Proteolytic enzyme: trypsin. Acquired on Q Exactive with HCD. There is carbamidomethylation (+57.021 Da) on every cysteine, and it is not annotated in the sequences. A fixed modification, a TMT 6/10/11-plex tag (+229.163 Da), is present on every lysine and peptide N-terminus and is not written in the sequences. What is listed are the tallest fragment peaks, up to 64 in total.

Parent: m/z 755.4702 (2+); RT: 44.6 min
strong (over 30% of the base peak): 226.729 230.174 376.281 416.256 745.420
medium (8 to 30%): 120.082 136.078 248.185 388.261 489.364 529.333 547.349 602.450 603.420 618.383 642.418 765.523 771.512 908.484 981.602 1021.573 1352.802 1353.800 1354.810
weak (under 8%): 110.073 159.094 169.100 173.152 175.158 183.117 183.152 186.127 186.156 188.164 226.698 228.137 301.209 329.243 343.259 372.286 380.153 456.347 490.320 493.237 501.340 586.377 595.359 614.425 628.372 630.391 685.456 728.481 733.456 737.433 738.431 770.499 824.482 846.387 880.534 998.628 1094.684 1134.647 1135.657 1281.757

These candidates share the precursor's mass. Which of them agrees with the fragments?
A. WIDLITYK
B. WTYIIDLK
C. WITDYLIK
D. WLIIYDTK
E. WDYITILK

Candidate C. How many b and y ions does each candidate match? 6 for A, 6 for B, 14 for C, 7 for D and 9 for E.

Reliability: very strong
Labelled peaks: 230.17 cleaved tag | 376.28 y1 | 745.42 b4 | 416.26 b1 | 529.33 b2 | 765.52 y4 | 908.48 b5 | 489.36 y2 | 1021.57 b6 | 388.26 a1 | 136.08 imm Y | 981.60 y6 | 602.45 y3 | 880.53 y5 | 501.34 a2 | 1094.68 y7 | 630.39 b3 | 1134.65 b7 | 380.15 internal TDY | 493.24 internal ITDY | 159.09 imm W